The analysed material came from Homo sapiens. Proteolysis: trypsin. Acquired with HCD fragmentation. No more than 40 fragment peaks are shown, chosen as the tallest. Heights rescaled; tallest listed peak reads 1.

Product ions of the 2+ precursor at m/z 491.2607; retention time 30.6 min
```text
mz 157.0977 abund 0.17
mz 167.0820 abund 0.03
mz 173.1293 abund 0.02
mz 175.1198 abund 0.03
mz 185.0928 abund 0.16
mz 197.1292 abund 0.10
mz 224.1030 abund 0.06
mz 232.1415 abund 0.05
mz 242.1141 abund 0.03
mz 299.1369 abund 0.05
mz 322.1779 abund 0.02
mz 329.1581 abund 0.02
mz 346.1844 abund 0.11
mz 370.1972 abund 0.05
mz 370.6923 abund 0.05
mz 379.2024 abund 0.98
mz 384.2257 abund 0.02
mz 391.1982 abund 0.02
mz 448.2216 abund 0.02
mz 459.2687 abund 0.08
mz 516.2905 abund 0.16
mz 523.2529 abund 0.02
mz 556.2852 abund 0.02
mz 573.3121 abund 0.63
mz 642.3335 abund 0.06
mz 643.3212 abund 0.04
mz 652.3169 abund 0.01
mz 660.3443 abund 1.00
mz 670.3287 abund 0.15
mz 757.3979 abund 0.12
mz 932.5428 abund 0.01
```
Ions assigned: 175.1198 y_1+ +R, 232.1415 y_2+ +G, 346.1844 y_3+ +N, 459.2687 y_4+ +L, 516.2905 y_5+ +G, 573.3121 y_6+ +G, 660.3443 y_7+ +S, 757.3979 y_8+ +P, 379.2024 y_8++, 322.1779 b_3+ +[Gln->pyro-Glu]-QLP, 523.2529 b_6+ +SGG, 329.1581 y_3-NH3+, 556.2852 y_6-NH3+, 642.3335 y_7-H2O+, 643.3212 y_7-NH3+, 370.1972 y_8-H2O++, 370.6923 y_8-NH3++, 391.1982 b_4-H2O+, 448.2216 b_5-H2O+, 197.1292 a_2+, 157.0977 int(PS-CO), 167.0820 int(PS-H2O), 185.0928 int(PS), 224.1030 int(PSG-H2O), 242.1141 int(PSG), 299.1369 int(PSGG)
Call: [Gln->pyro-Glu]-QLPSGGLNGR (99%)
Precursor error: +3.0 ppm; Intensity explained: 95%; Protein: Geranylgeranyl transferase type-2 subunit beta (RABGGTB, P53611); Protein's organism: Homo sapiens; Measured neutral mass: 980.507 Da